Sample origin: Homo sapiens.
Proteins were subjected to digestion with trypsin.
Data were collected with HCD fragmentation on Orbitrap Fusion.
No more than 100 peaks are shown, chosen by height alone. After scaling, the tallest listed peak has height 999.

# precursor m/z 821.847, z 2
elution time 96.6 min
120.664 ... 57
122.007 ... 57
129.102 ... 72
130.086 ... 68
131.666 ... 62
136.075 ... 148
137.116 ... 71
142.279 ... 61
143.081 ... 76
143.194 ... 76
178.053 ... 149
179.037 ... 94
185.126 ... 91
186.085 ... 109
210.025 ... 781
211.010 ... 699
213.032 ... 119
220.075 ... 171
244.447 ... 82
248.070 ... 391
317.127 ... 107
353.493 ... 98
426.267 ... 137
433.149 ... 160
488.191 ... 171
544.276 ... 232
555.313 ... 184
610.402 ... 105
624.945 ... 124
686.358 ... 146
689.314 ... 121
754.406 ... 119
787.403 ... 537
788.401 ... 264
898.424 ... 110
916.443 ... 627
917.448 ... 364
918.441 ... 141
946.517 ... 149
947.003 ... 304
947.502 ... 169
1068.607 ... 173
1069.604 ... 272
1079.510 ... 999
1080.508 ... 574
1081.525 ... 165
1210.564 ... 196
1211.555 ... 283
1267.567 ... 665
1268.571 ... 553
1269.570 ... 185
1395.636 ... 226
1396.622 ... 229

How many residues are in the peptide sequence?
It contains 13 residues.

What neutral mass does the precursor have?
1641.679 Da, which is the difference m/z − 1.00728 multiplied by 2.

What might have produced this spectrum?
SC(cam)QGMYETMEQLR(+10), 0.99

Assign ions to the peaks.
185.126 -> y1+, 426.267 -> y3+, 555.313 -> y4+, 686.358 -> y5+, 787.403 -> y6+, 916.443 -> y7+, 1079.510 -> y8+, 1210.564 -> y9+, 1267.567 -> y10+, 1395.636 -> y11+, 248.070 -> b2+, 433.149 -> b4+, 898.424 -> y7-H2O+, 689.314 -> y11-H2O++, 220.075 -> a2+, 317.127 -> int(QGM), 136.075 -> imm Y, 788.401 -> y6+ iso1, 917.448 -> y7+ iso1, 1080.508 -> y8+ iso1, 1268.571 -> y10+ iso1, 1269.570 -> y10+ iso2